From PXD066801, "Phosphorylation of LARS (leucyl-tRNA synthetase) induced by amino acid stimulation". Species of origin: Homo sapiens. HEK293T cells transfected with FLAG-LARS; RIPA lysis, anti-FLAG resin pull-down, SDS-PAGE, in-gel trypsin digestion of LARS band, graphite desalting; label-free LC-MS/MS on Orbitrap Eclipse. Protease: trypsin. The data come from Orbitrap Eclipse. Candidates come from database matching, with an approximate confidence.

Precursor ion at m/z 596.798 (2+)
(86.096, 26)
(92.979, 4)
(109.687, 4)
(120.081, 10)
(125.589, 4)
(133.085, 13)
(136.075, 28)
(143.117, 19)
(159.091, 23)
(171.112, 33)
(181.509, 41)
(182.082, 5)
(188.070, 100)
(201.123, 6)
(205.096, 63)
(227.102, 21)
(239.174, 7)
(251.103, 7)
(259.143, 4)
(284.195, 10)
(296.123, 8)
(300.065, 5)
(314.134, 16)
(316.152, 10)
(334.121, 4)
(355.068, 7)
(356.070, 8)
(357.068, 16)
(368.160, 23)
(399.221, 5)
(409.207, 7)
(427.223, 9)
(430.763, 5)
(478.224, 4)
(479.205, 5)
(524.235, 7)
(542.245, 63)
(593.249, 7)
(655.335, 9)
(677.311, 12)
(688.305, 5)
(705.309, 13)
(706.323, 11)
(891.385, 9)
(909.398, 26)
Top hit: GLLPESLDYW
How sure: medium
Fragment annotation:
m/z 86.096: immonium L/I
m/z 136.075: immonium Y
m/z 143.117: a2
m/z 159.091: immonium W
m/z 171.112: b2
m/z 205.096: y1
m/z 284.195: b3
m/z 296.123: internal PES-H2O
m/z 314.134: internal PES
m/z 368.160: y2
m/z 542.245: internal PESLD
m/z 705.309: internal PESLDY
m/z 891.385: y7-H2O
m/z 909.398: y7